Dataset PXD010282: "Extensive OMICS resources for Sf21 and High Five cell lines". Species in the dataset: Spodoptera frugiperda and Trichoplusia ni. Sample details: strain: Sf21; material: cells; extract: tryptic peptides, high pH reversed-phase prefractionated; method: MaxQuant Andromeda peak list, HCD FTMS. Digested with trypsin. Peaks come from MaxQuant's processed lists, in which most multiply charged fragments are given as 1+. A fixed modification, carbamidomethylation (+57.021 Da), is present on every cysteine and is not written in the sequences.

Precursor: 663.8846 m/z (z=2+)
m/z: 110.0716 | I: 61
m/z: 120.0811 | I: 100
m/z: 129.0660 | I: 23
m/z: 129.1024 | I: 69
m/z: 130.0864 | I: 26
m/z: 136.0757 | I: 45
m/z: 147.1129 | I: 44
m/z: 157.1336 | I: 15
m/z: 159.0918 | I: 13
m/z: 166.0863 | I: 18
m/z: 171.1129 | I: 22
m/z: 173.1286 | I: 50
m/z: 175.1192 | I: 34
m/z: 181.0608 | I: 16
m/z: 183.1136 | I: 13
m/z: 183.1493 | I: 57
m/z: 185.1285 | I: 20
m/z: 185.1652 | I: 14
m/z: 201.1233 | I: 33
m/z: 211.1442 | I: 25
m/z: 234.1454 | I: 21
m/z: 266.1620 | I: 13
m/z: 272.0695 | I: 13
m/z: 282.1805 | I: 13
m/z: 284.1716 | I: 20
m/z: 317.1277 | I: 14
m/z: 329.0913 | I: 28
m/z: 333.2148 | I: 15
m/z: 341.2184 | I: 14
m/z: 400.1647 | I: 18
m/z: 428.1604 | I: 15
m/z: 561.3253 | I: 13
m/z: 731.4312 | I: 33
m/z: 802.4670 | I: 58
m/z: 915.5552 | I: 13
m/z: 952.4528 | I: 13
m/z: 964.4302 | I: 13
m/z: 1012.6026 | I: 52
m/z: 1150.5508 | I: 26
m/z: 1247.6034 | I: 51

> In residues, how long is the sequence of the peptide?
It contains 13 residues.

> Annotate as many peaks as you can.
y_1 +K 147.1129
y_2 +S 234.1454
y_3 +V 333.2148
y_5 +DI 561.3253
y_7 +GI 731.4312
y_8 +A 802.4670
y_9 +I 915.5552
y_10 +P 1012.6026
b_2 +IS 201.1233
y_1-H2O 129.1024
y_1-NH3 130.0864
b_2-H2O 183.1136
a_2 173.1286
internal PIA 282.1805

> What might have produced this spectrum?
ISNPIAGIDIVSK, probability 99%

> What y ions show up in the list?
y1, y2, y3, y5, y7, y8, y9 and y10.

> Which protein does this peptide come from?
Nascent polypeptide-associated complex subunit alpha (LOC118280025, A0A2H1W3F3, Spodoptera frugiperda), residues 47 to 59 (other genes whose proteins hold it: 1).